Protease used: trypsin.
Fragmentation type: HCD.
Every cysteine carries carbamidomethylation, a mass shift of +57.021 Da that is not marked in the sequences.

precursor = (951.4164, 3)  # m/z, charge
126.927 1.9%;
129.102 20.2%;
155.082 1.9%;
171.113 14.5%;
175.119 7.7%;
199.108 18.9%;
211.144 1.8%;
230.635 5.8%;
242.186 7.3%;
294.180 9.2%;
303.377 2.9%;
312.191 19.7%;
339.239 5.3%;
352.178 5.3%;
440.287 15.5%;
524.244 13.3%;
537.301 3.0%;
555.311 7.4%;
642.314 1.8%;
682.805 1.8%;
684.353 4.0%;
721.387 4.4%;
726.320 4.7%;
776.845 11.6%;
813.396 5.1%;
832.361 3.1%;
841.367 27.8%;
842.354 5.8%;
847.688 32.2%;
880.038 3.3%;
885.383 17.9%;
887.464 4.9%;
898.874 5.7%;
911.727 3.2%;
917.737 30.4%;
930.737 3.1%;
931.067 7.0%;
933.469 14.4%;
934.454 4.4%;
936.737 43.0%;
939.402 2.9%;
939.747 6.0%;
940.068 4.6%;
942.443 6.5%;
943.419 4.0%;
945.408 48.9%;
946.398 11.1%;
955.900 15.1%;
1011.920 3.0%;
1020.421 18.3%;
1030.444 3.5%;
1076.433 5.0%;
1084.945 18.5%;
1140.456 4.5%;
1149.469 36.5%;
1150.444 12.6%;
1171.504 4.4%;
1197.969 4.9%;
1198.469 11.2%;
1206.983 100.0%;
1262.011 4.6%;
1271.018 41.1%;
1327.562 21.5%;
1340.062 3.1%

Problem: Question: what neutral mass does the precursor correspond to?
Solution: The value is 2851.227 Da, the product of (m/z − 1.00728) and 3.

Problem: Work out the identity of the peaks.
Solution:
175.119: y1
230.635: y3++
352.178: y5++
524.244: y9++
682.805: y12++
726.320: y13++
776.845: y14++
841.367: y15++
898.874: y16++
955.900: y17++
1020.421: y18++
1084.945: y19++
1149.469: y20++
1206.983: y21++
1271.018: y22++
847.688: y22+++
1327.562: y23++
885.383: y23+++
917.737: y24+++
199.108: b2
312.191: b3
440.287: b4
555.311: b5
684.353: b6
813.396: b7
942.443: b8
1171.504: b10
943.419: y8-NH3
1030.444: y9-NH3
832.361: y15-H2O++
1076.433: y19-NH3++
1140.456: y20-H2O++
1197.969: y21-H2O++
1198.469: y21-NH3++
1262.011: y22-H2O++
294.180: b3-H2O
537.301: b5-H2O
171.113: a2
945.408: precursor-H2O+++
211.144: int. PL
242.186: int. LK
339.239: int. PLK

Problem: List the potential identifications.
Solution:
#1 TPLKDEEENDETSSTESGAENERER (0.99)